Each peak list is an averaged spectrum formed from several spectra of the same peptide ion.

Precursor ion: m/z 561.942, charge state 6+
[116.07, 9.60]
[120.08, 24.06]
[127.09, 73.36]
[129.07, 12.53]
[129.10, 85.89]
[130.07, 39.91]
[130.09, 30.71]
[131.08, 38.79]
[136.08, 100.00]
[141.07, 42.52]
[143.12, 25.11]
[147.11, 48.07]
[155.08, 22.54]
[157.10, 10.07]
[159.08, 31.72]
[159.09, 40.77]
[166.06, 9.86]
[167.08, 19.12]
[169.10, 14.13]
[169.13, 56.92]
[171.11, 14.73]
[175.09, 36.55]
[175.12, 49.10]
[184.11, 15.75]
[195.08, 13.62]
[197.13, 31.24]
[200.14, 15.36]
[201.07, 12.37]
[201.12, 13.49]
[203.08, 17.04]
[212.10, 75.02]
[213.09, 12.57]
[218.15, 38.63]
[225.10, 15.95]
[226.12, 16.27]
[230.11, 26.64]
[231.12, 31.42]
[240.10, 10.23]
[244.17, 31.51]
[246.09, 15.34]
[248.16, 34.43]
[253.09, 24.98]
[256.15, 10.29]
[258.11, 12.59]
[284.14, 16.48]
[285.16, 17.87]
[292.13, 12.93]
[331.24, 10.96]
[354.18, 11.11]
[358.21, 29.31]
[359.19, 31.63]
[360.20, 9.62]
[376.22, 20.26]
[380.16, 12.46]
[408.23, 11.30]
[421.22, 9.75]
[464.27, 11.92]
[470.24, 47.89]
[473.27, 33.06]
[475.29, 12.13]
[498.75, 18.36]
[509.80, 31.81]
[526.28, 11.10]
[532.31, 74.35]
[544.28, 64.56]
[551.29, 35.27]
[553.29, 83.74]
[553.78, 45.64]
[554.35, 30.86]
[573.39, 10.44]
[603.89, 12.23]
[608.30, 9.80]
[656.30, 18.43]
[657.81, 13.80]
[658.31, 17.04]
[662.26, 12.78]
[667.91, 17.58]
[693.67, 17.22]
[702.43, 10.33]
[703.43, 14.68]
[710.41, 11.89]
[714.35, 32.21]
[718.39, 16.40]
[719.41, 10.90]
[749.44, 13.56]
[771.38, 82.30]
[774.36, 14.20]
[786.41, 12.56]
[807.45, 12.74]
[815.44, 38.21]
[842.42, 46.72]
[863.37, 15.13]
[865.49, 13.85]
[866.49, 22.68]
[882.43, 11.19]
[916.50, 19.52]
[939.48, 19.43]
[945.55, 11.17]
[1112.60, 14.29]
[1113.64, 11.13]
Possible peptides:
1. GTAMNPVDHPHGGGEGRN[Deamidated]FGKHPVTPWGVQTK, 45%
2. GTAMN[Deamidated]PVDHPHGGGEGRNFGKHPVTPWGVQTK, 40%
The site of the modification is ambiguous.
Peak identities (best match): 147.11 y1, 248.16 y2, 376.22 y3, 475.29 y4, 532.31 y5, 718.39 y6, 815.44 y7, 408.23 y7++, 916.50 y8, 1112.60 y10, 159.08 b2, 230.11 b3, 129.10 y1-H2O, 130.09 y1-NH3, 116.07 y2-NH3++, 358.21 y3-H2O, 359.19 y3-NH3, 141.07 b2-H2O, 212.10 b3-H2O, 131.08 a2, 842.42 parent++++, 285.16 internal GVQ, 120.08 immonium F, 159.09 immonium W, 360.20 y3-NH3 isotope

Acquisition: Origin (species): Escherichia coli. Method used for fragmentation: HCD.